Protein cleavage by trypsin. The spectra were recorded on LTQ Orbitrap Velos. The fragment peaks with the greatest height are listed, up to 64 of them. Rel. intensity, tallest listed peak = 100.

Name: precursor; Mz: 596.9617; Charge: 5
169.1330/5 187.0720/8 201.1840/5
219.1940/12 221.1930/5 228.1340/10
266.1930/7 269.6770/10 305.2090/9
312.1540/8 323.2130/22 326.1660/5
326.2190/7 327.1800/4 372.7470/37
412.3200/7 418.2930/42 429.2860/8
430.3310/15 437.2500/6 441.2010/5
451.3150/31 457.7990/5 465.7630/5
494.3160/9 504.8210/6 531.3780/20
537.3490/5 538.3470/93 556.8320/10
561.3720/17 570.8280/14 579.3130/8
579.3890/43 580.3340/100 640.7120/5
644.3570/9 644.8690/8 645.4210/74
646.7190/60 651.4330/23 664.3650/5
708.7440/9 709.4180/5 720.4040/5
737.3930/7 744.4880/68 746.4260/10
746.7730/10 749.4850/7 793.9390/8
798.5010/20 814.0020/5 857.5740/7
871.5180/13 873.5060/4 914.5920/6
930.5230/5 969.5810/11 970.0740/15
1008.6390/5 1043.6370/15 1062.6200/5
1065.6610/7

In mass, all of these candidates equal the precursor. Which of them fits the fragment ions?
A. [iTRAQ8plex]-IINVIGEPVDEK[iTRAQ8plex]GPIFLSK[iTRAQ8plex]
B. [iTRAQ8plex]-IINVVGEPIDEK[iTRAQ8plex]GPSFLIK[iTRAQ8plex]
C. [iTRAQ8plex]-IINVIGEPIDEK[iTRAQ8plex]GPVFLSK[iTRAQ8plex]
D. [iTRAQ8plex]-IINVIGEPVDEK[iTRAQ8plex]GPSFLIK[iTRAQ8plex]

Answer: A
Matched b and y ion counts: 24 for A, 12 for B, 18 for C and 19 for D.

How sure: 99%
Explained peaks: y2 538.3470 | b3 645.4210 | b4 744.4880 | y12^3+ 646.7190 | b1 418.2930 | y1 451.3150 | y3 651.4330 | y4 798.5010 | b2 531.3780 | b7 1043.6370 | y12^2+ isotope 970.0740 | y10^2+ 871.5180 | y12^2+ 969.5810 | internal IN 228.1340 | y2^2+ 269.6770 | y15^3+ 746.4260 | tag ion 305.2090 | y14^3+ 708.7440 | internal PVD 312.1540 | internal GE 187.0720 | b5 857.5740 | y3^2+ 326.2190 | y7 1065.6610 | y8^2+ 749.4850 | y6^2+ 504.8210 | b6 914.5920 | y6 1008.6390 | y9^2+ 814.0020 | y14^2+ 1062.6200